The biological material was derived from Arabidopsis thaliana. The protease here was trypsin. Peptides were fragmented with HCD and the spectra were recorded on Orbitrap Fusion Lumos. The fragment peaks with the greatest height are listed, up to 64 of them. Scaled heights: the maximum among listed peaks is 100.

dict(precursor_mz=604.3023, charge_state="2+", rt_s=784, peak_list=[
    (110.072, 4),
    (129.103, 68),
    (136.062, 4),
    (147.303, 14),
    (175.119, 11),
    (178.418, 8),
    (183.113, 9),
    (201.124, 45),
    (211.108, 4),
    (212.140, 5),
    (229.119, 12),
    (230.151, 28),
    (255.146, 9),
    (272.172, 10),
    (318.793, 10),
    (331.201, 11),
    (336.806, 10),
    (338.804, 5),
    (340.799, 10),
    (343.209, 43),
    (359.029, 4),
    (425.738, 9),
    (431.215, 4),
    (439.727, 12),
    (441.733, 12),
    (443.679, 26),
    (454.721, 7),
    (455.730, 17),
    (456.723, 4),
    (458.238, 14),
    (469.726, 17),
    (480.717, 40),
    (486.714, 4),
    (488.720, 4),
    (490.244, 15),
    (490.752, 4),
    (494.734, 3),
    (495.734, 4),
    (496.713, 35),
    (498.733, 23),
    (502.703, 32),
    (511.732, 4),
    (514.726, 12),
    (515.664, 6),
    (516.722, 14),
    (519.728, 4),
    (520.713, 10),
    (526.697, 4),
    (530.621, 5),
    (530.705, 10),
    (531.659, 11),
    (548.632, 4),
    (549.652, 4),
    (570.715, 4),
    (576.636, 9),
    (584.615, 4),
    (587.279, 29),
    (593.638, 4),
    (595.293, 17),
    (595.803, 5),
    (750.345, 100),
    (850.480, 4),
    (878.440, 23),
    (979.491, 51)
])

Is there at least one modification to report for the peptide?
No, none.

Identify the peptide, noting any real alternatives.
EVTKYEDAPR - high, 99%

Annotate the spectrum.
- y1, 175.119
- a2, 201.124
- b2-H2O, 211.108
- internal TK-H2O, 212.140
- b2, 229.119
- internal TK, 230.151
- y2-NH3, 255.146
- y2, 272.172
- y3, 343.209
- y7-NH3^2, 431.215
- y7^2, 439.727
- y4, 458.238
- y8^2, 490.244
- y5, 587.279
- parent-H2O^2, 595.293
- y6, 750.345
- y7, 878.440
- y8, 979.491

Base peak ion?
At m/z 750.345: y6, corresponding to the last 6 residues (YEDAPR), charge 1+.

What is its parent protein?
Probable pectate lyase 5 (At1g67750, Q9FXD8), residues 335 to 344 (other genes whose proteins hold it: 3).